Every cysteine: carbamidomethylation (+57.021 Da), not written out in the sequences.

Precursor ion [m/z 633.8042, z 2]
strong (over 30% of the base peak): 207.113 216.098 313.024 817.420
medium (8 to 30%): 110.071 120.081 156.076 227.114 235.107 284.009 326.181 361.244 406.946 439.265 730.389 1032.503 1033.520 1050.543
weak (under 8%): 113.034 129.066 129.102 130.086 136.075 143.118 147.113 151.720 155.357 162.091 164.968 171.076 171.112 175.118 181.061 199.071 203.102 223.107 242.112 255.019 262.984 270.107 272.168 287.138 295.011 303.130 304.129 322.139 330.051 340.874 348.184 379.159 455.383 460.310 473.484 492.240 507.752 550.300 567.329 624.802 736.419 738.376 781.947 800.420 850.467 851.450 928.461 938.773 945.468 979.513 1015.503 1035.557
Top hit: SFSQSYQLVAH (90%)
Modified residues: none
Mass error: -8.0 ppm
Explained intensity: 56%
Bonds covered: 9 of 10
Source protein: Zinc finger protein 544 (ZNF544, Q6NX49)
Ion assignments: 110.071 is imm. H, 120.081 is imm. F, 136.075 is imm. Y, 143.118 is internal VA-28, 156.076 is y1, 171.112 is internal VA, 207.113 is a2, 216.098 is internal SQ, 227.114 is y2, 235.107 is b2, 303.130 is internal SQS, 304.129 is b3-18, 322.139 is b3, 326.181 is y3, 379.159 is internal QSY, 439.265 is y4, 507.752 is y9-18^2+, 550.300 is y5-17, 567.329 is y5, 624.802 is precursor-18^2+, 730.389 is y6, 817.420 is y7, 945.468 is y8, 1032.503 is y9

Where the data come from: Biological source: Homo sapiens. Note that fragmentation was by HCD.